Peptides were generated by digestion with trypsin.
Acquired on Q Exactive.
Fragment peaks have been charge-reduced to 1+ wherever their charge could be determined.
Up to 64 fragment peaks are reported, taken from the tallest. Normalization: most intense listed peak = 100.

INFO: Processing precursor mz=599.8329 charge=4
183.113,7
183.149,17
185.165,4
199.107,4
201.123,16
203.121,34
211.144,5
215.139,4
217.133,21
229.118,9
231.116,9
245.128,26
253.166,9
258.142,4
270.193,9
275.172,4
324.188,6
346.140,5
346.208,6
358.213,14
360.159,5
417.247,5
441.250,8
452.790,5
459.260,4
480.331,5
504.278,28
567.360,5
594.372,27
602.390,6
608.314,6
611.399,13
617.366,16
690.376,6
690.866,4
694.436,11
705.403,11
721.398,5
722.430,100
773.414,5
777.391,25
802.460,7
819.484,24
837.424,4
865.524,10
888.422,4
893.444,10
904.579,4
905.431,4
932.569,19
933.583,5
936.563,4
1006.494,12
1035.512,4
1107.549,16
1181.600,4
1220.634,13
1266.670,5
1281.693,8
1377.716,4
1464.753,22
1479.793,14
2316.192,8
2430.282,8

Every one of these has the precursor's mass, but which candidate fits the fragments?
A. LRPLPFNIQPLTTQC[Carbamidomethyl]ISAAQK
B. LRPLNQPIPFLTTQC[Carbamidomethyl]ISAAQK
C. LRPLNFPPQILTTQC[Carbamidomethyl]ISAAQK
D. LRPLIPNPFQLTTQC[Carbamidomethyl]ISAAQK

The answer is LRPLNQPIPFLTTQC[Carbamidomethyl]ISAAQK, option B.

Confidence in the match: 99%
Peaks accounted for:
int IS-H2O: 183.113
int PL-CO: 183.149
int IS: 201.123
int PL: 211.144
int LT: 215.139
int PF-CO: 217.133
int PF: 245.128
b2-NH3: 253.166
y2-NH3: 258.142
b2: 270.193
y2: 275.172
y3: 346.208
int IPF: 358.213
y4: 417.247
int PFLT: 459.260
b4: 480.331
y5: 504.278
b5: 594.372
y6: 617.366
a6: 694.436
b6-NH3: 705.403
b6: 722.430
y7: 777.391
b7-NH3: 802.460
b7: 819.484
y8-NH3: 888.422
a8: 904.579
b8: 932.569
y9: 1006.494
y10: 1107.549
y11: 1220.634
y13: 1464.753